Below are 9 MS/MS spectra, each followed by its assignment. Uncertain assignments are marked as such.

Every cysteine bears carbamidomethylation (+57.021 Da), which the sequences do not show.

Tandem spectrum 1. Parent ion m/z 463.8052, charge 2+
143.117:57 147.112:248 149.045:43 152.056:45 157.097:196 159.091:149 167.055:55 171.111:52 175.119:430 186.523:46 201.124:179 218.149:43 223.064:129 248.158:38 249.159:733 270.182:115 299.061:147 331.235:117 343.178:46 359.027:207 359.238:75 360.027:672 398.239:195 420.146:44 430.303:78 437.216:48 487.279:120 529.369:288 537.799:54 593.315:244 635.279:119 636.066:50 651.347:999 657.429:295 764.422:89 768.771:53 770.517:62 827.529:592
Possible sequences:
#1 VGLQVVAIK, 99%
Calculated mass: 925.5961 Da; Backbone bonds with an ion: 7 of 8; Order not shown by the fragments: A7-I8
Assigned peaks:
147.11	y1
157.10	b2
270.18	b3
331.24	y3
398.24	b4
430.30	y4
529.37	y5
657.43	y6
770.52	y7
827.53	y8

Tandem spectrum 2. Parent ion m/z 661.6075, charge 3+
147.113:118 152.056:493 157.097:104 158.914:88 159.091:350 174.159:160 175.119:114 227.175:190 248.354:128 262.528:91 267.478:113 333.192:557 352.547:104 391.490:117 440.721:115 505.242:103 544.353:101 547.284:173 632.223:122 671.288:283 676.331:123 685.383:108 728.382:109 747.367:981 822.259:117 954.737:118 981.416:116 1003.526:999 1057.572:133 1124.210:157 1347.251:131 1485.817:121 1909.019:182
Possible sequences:
#1 SNDEWECTDVAEVDWK, 90%
Calculated mass: 1981.8000 Da; Backbone bonds with an ion: 6 of 15; Order not shown by the fragments: S1-W5, E6-V10, V13-D14
Assigned peaks:
147.11	y1
159.09	imm. W
333.19	y2
547.28	y4
632.22	b5
676.33	y5
747.37	y6

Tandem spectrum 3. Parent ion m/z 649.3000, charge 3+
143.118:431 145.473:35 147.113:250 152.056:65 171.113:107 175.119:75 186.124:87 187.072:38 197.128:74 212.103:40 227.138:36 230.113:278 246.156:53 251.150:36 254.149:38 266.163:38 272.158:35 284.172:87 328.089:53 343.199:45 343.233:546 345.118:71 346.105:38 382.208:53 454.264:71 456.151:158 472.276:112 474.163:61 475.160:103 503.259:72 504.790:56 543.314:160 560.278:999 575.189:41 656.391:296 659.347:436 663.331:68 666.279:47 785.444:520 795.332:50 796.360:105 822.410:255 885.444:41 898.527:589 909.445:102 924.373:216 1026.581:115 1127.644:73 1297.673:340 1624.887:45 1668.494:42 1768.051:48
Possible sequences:
#1 IHNDADEELLSDFYHK, 90%
Calculated mass: 1944.8854 Da; Backbone bonds with an ion: 8 of 15; Order not shown by the fragments: I1-H2, N3-D6, S11-Y14
Assigned peaks:
147.11	y1
251.15	b2
266.16	y2-H2O
284.17	y2
503.26	y8-NH3^2+
666.28	b6
795.33	b7
796.36	y6
909.45	y7
924.37	b8

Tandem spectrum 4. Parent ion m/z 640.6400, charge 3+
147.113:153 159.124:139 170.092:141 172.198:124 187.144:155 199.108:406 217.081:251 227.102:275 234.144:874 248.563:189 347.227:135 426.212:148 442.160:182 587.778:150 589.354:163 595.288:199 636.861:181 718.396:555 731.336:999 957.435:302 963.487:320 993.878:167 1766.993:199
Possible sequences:
#1 KWAESEPENMEELISK, 90%
Calculated mass: 1918.8982 Da; Backbone bonds with an ion: 7 of 15; Order not shown by the fragments: K1-E6, P7-E8, N9-M10, E12-L13
Assigned peaks:
147.11	y1
199.11	EP-CO internal
217.08	ES internal
227.10	EP internal
234.14	y2
347.23	y3
589.35	y5
595.29	y10^2+
718.40	y6
731.34	b6
957.44	b8
963.49	y8

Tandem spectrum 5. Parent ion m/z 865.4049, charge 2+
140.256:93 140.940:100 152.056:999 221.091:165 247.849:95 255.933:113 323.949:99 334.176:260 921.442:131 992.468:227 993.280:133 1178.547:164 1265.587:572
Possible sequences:
#1 GYLMSWADELQNFR, 90%
Calculated mass: 1728.7930 Da; Backbone bonds with an ion: 6 of 13; Order not shown by the fragments: G1-Y2, D8-R14
Assigned peaks:
221.09	b2
334.18	b3
921.44	y7
992.47	y8
1178.55	y9
1265.59	y10

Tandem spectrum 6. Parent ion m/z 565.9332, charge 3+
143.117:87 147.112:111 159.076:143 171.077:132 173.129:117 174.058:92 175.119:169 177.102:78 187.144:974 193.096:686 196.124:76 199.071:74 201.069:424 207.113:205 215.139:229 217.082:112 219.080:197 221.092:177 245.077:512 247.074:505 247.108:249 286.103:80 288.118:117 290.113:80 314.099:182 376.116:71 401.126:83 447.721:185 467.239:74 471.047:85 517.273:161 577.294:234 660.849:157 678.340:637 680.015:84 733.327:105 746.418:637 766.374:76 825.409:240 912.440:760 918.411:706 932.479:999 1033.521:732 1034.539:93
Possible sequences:
#1 MDESSLTGESDQIRK, 90%
Calculated mass: 1694.7781 Da; Backbone bonds with an ion: 6 of 14; Order not shown by the fragments: M1-D2, S4-L6, G8-E9, S10-R14
Assigned peaks:
147.11	y1
219.08	a2
247.07	b2
288.12	TGE internal
376.12	b3
517.27	y9^2+
660.85	y12^2+
746.42	y6
932.48	y8
1033.52	y9

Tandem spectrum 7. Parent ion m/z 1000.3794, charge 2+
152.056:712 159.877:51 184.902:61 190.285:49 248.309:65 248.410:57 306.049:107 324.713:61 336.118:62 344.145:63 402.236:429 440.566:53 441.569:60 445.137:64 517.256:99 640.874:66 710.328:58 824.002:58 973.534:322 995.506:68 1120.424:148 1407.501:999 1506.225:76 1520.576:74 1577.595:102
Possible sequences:
#1 SGYDGLGDDDEDDEDGPTK, 90%
Calculated mass: 1998.7450 Da; Backbone bonds with an ion: 6 of 18; Order not shown by the fragments: S1-D4, G7-D9, D10-E14, G16-K19
Assigned peaks:
336.12	GYD internal
402.24	y4
517.26	y5
1120.42	y10
1407.50	y13
1520.58	y14
1577.60	y15

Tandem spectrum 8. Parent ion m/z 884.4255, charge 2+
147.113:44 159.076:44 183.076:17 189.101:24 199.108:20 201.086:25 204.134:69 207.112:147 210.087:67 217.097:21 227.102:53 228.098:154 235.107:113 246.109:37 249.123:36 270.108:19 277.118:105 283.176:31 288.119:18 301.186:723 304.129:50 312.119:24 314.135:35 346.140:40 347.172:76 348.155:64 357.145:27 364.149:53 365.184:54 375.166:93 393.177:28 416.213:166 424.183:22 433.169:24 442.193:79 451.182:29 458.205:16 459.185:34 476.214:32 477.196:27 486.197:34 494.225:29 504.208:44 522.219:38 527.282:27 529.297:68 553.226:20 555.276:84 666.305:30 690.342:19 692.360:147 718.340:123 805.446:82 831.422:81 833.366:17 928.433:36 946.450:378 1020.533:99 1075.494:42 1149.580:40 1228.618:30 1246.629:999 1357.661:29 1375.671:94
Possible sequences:
#1 ASSFEPESQLYIDPGK, 99%
Calculated mass: 1766.8363 Da; Backbone bonds with an ion: 13 of 15; Order not shown by the fragments: A1-S2, S8-Q9
Assigned peaks:
147.11	y1
159.08	b2
199.11	EP-CO internal
204.13	y2
207.11	SF-CO internal
217.10	SF-H2O internal
227.10	EP internal
228.10	b3-H2O
235.11	SF internal
246.11	b3
249.12	FE-CO internal
270.11	DPG internal
277.12	FE internal
283.18	y3-H2O
301.19	y3
314.14	PES internal
346.14	SFE-H2O internal
364.15	SFE internal
365.18	a4
375.17	b4-H2O
393.18	b4
416.21	y4
442.19	PESQ internal
451.18	SSFE internal
494.23	a5
504.21	b5-H2O
522.22	b5
529.30	y5
555.28	PESQL internal
692.36	y6
718.34	PESQLY internal
805.45	y7
1020.53	y9
1149.58	y10
1228.62	y11-H2O
1246.63	y11
1357.66	y12-H2O
1375.67	y12

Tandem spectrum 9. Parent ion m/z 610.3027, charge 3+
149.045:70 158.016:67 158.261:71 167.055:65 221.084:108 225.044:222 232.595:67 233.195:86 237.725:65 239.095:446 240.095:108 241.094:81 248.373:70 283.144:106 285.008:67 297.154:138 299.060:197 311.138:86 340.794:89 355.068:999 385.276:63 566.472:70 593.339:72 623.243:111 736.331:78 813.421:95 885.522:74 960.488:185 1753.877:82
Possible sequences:
#1 YFYPLPAQIIDGM[+15.9949]ER, 60%
Assigned peaks:
283.14	a2
311.14	b2
623.24	y5
736.33	y6

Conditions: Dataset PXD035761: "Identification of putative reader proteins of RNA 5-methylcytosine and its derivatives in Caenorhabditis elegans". Organism(s): Caenorhabditis elegans. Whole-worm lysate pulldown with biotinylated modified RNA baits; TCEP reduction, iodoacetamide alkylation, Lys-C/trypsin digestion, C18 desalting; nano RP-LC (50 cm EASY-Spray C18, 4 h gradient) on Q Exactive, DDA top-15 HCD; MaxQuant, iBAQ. Digestion protease: trypsin. The instrument used was Q Exactive. Fragment peaks have been charge-reduced to 1+ wherever their charge could be determined.